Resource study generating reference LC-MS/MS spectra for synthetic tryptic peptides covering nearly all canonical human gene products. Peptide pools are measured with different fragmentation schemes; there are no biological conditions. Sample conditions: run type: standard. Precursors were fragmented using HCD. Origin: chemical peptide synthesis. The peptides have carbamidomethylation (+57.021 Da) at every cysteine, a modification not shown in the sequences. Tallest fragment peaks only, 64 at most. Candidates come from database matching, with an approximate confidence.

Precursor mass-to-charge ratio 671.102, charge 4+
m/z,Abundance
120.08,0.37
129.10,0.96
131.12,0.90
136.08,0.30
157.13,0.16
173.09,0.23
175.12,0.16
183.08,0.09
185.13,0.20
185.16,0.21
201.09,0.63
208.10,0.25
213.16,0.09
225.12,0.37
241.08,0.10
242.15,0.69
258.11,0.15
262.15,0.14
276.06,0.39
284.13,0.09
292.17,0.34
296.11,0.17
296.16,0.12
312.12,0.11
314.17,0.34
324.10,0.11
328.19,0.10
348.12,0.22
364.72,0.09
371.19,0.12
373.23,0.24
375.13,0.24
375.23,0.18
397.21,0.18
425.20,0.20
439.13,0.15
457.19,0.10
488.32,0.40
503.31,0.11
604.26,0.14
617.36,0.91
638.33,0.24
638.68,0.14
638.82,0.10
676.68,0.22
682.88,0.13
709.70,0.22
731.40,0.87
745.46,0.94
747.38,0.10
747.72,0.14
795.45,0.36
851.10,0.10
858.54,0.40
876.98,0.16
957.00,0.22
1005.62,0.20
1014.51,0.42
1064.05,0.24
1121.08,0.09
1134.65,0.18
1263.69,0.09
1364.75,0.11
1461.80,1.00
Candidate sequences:
1. LQEALVDCYKPTEEFIKELLSR, 0.99
PTMs: only the fixed ones | Elemental formula: C120H193N29O38S | Explained intensity: 79% | Backbone bonds with an ion: 19 of 21 | Precursor neutral mass: 2680.379 Da
Peak identities: immonium F = 120.08; immonium Y = 136.08; internal AL-CO = 157.13; internal EA-CO = 173.09; y1 = 175.12; internal EA-H2O = 183.08; internal AL = 185.13; internal LV-CO = 185.16; internal EA = 201.09; internal LV = 213.16; b2-NH3 = 225.12; b2 = 242.15; internal QE = 258.11; y2 = 262.15; internal DC = 276.06; internal YK = 292.17; internal CY-CO = 296.11; internal EAL-H2O = 296.16; internal EAL = 314.17; internal CY = 324.10; internal LVD = 328.19; y6-NH3^2 = 364.72; b3 = 371.19; y6^2 = 373.23; internal VDC = 375.13; y3 = 375.23; b4-NH3 = 425.20; internal DCY = 439.13; y4 = 488.32; y8^2 = 503.31; internal PTEEF = 604.26; y5 = 617.36; y15^3 = 638.33; y16^3 = 676.68; y11^2 = 682.88; y17^3 = 709.70; y12^2 = 731.40; y6 = 745.46; y13^2 = 795.45; y7 = 858.54; y14^2 = 876.98; y15^2 = 957.00; y16^2 = 1014.51; y17^2 = 1064.05; y9 = 1134.65; y10 = 1263.69; y11 = 1364.75; y12 = 1461.80